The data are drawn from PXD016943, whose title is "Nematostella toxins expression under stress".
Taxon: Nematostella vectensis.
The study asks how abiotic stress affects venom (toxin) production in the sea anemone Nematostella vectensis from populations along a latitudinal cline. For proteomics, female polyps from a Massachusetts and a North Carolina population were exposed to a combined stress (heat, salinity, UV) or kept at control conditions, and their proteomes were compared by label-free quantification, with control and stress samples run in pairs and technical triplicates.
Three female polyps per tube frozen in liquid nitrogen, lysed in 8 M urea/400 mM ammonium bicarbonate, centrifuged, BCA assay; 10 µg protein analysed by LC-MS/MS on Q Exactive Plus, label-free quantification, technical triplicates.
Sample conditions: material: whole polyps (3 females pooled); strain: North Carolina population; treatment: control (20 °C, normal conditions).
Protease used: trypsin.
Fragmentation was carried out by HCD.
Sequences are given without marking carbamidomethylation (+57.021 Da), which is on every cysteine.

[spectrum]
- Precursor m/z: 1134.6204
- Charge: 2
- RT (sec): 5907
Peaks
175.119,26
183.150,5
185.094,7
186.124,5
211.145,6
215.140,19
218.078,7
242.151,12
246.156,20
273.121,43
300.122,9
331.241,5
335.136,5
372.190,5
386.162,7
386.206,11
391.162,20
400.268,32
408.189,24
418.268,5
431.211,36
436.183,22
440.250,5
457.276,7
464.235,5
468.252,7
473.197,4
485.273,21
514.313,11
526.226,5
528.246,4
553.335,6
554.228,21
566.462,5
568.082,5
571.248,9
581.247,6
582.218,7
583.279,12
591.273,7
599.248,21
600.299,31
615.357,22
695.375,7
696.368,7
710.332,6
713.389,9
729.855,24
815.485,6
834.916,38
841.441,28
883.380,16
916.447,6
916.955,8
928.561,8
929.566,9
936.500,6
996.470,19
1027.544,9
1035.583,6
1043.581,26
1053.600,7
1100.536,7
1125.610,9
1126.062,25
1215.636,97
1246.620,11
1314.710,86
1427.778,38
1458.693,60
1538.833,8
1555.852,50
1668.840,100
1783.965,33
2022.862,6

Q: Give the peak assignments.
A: 175.119 is y1 +R, 400.268 is y3 +PK, 514.313 is y4 +N, 615.357 is y5 +T, 815.485 is y7 +TV, 928.561 is y8 +L, 1043.581 is y9 +D, 1215.636 is y11 +GD, 1314.710 is y12 +V, 1427.778 is y13 +I, 1555.852 is y14 +Q, 1783.965 is y16 +DI, 1027.544 is y19^2+ +GNV, 215.140 is b2 +LT, 386.206 is b4 +GN, 485.273 is b5 +V, 600.299 is b6 +D, 713.389 is b7 +I, 841.441 is b8 +Q, 1053.600 is b10 +IV, 1538.833 is y14-NH3, 468.252 is b5-NH3, 583.279 is b6-NH3, 695.375 is b7-H2O, 696.368 is b7-NH3, 936.500 is b9-H2O, 1035.583 is b10-H2O, 457.276 is a5, 1125.610 is prec-H2O^2+, 242.151 is internal IQ, 273.121 is internal TGN, 372.190 is internal TGNV, 929.566 is y8 M+1

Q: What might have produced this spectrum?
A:
#1 LTGNVDIQIVGDDLTVTNPKR (high, 99%)

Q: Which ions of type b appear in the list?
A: b2, b4, b5, b6, b7, b8 and b10.

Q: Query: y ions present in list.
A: y1, y3, y4, y5, y7, y8, y9, y11, y12, y13, y14, y16 and y19.